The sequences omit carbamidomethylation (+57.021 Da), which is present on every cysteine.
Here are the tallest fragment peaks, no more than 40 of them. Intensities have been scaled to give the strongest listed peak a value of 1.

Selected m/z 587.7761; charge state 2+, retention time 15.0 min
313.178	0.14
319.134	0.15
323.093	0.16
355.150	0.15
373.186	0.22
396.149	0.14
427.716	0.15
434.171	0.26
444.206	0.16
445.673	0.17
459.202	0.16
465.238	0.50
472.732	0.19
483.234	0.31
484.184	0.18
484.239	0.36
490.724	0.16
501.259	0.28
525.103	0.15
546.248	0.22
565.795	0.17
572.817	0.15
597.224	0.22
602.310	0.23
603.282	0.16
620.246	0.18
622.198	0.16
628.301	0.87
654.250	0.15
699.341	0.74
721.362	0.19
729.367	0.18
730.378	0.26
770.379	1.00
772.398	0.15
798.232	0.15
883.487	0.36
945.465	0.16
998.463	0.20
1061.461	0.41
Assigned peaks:
465.238  y4
628.301  y5
699.341  y6
770.379  y7
459.202  y8++
1061.461  y10
319.134  int. GFN
Plausible peptides:
* LGSM[Oxidation]AAYGFNK (0.99)
Modifications: oxidation on M4
Intensity explained: 37%
Bond coverage: 6 of 10
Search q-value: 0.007
Further peaks fit a co-eluting peptide: DINTFVHGNR, 2+, precursor 586.79. Ions: b4 444.206, y4 483.234, y6 729.367, b9 998.463

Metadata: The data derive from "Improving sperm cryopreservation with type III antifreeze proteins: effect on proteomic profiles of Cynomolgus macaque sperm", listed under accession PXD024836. The sample: organism: Macaca fascicularis; material: sperm. The peptides result from digestion with trypsin. The mass spectrometer used for acquisition was timsTOF Pro.